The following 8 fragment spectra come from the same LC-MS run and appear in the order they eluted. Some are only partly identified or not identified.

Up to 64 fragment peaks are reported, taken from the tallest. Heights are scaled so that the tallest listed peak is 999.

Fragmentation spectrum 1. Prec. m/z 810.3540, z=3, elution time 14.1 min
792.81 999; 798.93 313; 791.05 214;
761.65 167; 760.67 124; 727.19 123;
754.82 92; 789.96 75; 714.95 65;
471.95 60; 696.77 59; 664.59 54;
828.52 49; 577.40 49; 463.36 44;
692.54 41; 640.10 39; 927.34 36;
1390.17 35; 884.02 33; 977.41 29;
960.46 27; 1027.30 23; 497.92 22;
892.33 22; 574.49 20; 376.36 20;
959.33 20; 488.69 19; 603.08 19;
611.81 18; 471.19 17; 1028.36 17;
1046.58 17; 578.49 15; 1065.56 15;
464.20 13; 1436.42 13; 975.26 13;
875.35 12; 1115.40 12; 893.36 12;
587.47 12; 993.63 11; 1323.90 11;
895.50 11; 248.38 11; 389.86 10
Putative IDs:
  [+229.1629]-M[+15.9949]SGGS[+79.9663]TMSSGGGNTNNSNSK[+229.1629]	medium
  [+229.1629]-MSGGS[+79.9663]TM[+15.9949]SSGGGNTNNSNSK[+229.1629]	very low
  [+229.1629]-M[+15.9949]SGGST[+79.9663]MSSGGGNTNNSNSK[+229.1629]	very low
  [+229.1629]-M[+15.9949]S[+79.9663]GGSTMSSGGGNTNNSNSK[+229.1629]	very low
The doubt is over which residue is modified.
Peak identities (best match): y1 = 376.36, y2 = 463.36, y3 = 577.40, y3 isotope = 578.49, y11++ = 640.10, y4 = 664.59, y13++ = 727.19, b14-H2O++ = 760.67, y14++ = 792.81, b7 = 977.41

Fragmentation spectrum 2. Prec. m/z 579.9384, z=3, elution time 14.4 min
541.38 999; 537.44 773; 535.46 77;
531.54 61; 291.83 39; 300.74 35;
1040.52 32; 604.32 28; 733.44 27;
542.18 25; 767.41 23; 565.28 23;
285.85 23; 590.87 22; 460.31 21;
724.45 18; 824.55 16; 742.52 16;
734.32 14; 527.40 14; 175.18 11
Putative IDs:
  [+229.1629]-TESGYGSES[+79.9663]SLRR	low
  [+229.1629]-TESGYGSESS[+79.9663]LRR	very low
The doubt is over which residue is modified.
Peak identities (best match): y1 = 175.18, y8-H3PO4+++ = 291.83, y5-H3PO4++ = 300.74, b2 = 460.31, y4 = 531.54, y11-H3PO4++ = 590.87, b4 = 604.32, b12-H3PO4++ = 733.44, b5 = 767.41, b6 = 824.55, b8 = 1040.52

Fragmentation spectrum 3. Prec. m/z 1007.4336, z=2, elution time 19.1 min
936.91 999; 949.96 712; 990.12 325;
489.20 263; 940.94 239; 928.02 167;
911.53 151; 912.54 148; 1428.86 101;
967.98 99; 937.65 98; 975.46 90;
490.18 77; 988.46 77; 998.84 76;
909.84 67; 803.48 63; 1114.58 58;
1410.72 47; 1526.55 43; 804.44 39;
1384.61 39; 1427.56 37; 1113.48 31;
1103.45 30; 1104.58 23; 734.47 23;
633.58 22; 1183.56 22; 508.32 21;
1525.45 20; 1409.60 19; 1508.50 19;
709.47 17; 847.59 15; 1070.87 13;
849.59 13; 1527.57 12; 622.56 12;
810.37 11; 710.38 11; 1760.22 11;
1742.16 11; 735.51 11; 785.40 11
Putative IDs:
  [+229.1629]-GSDGSTS[+79.9663]SDTTSNSFVR	medium
  [+229.1629]-GSDGST[+79.9663]SSDTTSNSFVR	very low
  [+229.1629]-GSDGSTSS[+79.9663]DTTSNSFVR	very low
  [+229.1629]-GSDGS[+79.9663]TSSDTTSNSFVR	very low
The doubt is over which residue is modified.
Peak identities (best match): b3 = 489.20, b3 isotope = 490.18, y4 = 508.32, y6 = 709.47, b6 = 734.47, b6 isotope = 735.51, b7-H3PO4 = 803.48, b7-H3PO4 isotope = 804.44, y7 = 810.37, y8 = 911.53, b8 = 988.46, b9 = 1103.45, b9 isotope = 1104.58, y10 = 1113.48, y14-H3PO4 = 1427.56

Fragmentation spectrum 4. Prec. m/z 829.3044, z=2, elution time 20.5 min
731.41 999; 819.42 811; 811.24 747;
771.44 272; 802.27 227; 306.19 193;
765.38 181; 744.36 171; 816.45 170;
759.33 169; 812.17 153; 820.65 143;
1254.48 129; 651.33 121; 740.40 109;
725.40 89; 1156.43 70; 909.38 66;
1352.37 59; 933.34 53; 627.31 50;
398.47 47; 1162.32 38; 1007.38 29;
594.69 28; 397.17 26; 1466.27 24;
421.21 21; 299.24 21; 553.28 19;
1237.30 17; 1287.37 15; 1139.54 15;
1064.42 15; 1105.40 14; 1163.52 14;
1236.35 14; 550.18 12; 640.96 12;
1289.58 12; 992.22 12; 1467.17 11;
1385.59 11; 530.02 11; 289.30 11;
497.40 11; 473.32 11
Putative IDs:
  [+229.1629]-S[+79.9663]VGGDS[+79.9663]DTEDMR	high
Formula: C55[13C]4H99N16[15N]O32P2S
Peak identities: y2 = 306.19, b1 = 397.17, b2-H3PO4 = 398.47, y3 = 421.21, b3 = 553.28, b5-H3PO4 = 627.31, y5 = 651.33, b5 = 725.40, b7-H3PO4 = 909.38, y7 = 933.34, y10-H3PO4 = 1064.42, b9-H3PO4 = 1139.54, y10 = 1162.32, y11-H3PO4 = 1163.52, b10-H3PO4 = 1254.48, b10 = 1352.37, b11-H3PO4 = 1385.59

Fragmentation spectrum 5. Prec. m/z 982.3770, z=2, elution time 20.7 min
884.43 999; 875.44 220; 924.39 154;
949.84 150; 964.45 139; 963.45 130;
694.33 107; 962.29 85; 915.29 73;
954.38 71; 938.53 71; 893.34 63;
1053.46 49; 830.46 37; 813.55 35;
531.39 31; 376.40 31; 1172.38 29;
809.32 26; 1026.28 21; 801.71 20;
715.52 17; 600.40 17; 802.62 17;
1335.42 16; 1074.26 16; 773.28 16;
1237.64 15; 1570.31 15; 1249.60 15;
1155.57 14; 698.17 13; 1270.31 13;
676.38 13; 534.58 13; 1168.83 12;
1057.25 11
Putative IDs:
  [+229.1629]-TMS[+79.9663]S[+79.9663]DDEDC[+57.0215]SAK[+229.1629]	low
  [+229.1629]-T[+79.9663]MSS[+79.9663]DDEDC[+57.0215]SAK[+229.1629]	low
The doubt is over which residue is modified.
Peak identities (best match): y1 = 376.40, b3-H3PO4 = 531.39, y4 = 694.33, b4-H3PO4 = 698.17, y5 = 809.32, b5-H3PO4 = 813.55, b5-H2O = 893.34, y6 = 938.53, b6 = 1026.28, y7 = 1053.46, b7-H3PO4 = 1057.25, b8-H3PO4 = 1172.38, y9-H3PO4 = 1237.64, b8 = 1270.31

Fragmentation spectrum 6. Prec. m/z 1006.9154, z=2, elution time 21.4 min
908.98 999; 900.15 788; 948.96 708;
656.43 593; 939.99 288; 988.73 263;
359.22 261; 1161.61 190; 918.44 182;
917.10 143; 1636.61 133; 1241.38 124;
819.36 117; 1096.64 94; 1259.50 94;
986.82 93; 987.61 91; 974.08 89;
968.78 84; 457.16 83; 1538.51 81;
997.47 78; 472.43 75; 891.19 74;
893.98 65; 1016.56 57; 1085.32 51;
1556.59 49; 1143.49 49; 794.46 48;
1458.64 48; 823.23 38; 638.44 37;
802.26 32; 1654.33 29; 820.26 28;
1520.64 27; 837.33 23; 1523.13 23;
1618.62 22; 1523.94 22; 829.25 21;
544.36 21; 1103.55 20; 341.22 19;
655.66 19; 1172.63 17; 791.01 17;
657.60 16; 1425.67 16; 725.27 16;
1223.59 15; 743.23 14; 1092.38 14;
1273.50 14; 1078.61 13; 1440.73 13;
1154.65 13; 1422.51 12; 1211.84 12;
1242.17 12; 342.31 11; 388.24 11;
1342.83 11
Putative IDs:
  [+229.1629]-SAS[+79.9663]SC[+57.0215]DVSSS[+79.9663]PSLPSR	medium
  [+229.1629]-SASS[+79.9663]C[+57.0215]DVSSS[+79.9663]PSLPSR	very low
The doubt is over which residue is modified.
Peak identities (best match): y3 = 359.22, b3-H3PO4 = 457.16, y4 = 472.43, b4-H3PO4 = 544.36, y6-H2O = 638.44, y6 = 656.43, y6 isotope = 657.60, b5 = 802.26, b6-H3PO4 = 819.36, b6-H3PO4 isotope = 820.26, y7 = 823.23, b6 = 917.10, b7-H3PO4 = 918.44, y9 = 997.47, b7 = 1016.56, b8-H2O = 1085.32, b9-H3PO4 = 1092.38, y10 = 1096.64, b8 = 1103.55, b10-H3PO4 = 1259.50, y12-H3PO4 = 1273.50, y13 = 1458.64, b13-H3PO4 = 1556.59, b13-H2O = 1636.61

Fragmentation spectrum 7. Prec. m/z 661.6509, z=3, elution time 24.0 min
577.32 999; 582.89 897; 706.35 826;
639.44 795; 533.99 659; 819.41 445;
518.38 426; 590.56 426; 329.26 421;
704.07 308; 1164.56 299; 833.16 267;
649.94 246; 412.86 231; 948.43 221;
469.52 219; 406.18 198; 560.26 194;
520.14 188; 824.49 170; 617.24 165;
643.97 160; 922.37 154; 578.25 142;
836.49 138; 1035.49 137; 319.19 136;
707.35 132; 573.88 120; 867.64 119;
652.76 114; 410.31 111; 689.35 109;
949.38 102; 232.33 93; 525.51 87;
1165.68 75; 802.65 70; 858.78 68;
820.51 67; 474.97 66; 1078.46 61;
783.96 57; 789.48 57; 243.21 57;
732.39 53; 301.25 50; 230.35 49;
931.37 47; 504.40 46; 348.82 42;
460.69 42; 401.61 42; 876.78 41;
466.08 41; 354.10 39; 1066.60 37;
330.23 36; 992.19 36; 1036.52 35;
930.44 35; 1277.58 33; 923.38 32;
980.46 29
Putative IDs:
  [+229.1629]-VPSNS[+79.9663]QLEIEGNSSGR	low
  [+229.1629]-VPS[+79.9663]NSQLEIEGNSSGR	low
The doubt is over which residue is modified.
Peak identities (best match): y2 = 232.33, y3 = 319.19, b1 = 329.26, y4 = 406.18, y8++ = 410.31, b6-H3PO4++ = 412.86, y9++ = 474.97, b7++ = 518.38, y5 = 520.14, b8-H3PO4++ = 533.99, y6-NH3 = 560.26, b8-H2O++ = 573.88, y6 = 577.32, y6 isotope = 578.25, b8++ = 582.89, b9-H3PO4++ = 590.56, b9++ = 639.44, y7-NH3 = 689.35, b10++ = 704.07, y7 = 706.35, y7 isotope = 707.35, b11++ = 732.39, b13-H3PO4++ = 783.96, b12++ = 789.48, y8 = 819.41, y8 isotope = 820.51, b6-H3PO4 = 824.49, b13++ = 833.16, b14-H2O++ = 867.64, b6 = 922.37, b6 isotope = 923.38, y9-H2O = 930.44, y9-NH3 = 931.37, y9 = 948.43, y9 isotope = 949.38, b7 = 1035.49, b7 isotope = 1036.52, b8-H3PO4 = 1066.60, b8 = 1164.56, b8 isotope = 1165.68, b9 = 1277.58

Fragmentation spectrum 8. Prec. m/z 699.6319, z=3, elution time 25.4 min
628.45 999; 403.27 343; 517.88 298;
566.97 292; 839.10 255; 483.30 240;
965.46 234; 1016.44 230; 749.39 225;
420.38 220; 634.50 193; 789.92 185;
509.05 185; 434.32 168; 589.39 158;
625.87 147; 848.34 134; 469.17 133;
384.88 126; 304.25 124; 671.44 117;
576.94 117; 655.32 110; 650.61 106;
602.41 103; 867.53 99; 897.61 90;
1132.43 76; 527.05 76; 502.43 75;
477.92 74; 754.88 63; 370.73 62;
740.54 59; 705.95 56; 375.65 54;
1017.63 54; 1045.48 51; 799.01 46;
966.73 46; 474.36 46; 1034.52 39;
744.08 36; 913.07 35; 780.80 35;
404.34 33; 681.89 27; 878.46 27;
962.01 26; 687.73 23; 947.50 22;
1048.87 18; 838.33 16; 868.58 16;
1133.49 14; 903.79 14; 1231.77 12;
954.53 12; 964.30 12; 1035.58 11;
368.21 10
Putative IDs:
  [+229.1629]-DGSIS[+79.9663]PVSS[+79.9663]EC[+57.0215]SVVER	fairly high
Formula: C76[13C]4H136N21[15N]O37P2S
Peak identities: y2 = 304.25, y3 = 403.27, y3 isotope = 404.34, y8-H3PO4++ = 474.36, b8-H3PO4++ = 477.92, b7++ = 483.30, y4 = 502.43, y9-H3PO4++ or b8-H2O++ = 517.88, y9++ = 566.97, y5 = 589.39, b4 = 602.41, b10-H3PO4++ = 625.87, b5-H3PO4 = 671.44, b11-H3PO4++ = 705.95, y6 = 749.39, b11++ = 754.88, b13-H3PO4++ = 799.01, b13-H2O++ = 839.10, b7-H3PO4 = 867.53, b7-H3PO4 isotope = 868.58, y7 = 878.46, b14++ = 897.61, b15-H3PO4++ = 913.07, b8-H3PO4 = 954.53, b15++ = 962.01, b7 = 965.46, y8 = 1045.48, y9 = 1132.43

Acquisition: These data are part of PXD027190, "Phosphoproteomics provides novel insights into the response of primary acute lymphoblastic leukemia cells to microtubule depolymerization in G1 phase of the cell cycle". The material is from Homo sapiens. Recorded for this sample: strain: ALL-5 primary acute lymphoblastic leukemia cells; material: cells (G1 phase, elutriated); health: acute lymphoblastic leukemia; medium: Iscove's Modified Dulbecco's Medium with supplements; extract: phosphopeptide enriched (TiO2 and Fe-NTA). Protein cleavage by trypsin. Instrument of acquisition: Orbitrap Fusion Lumos. Expect fragment mass errors of up to 0.5 m/z.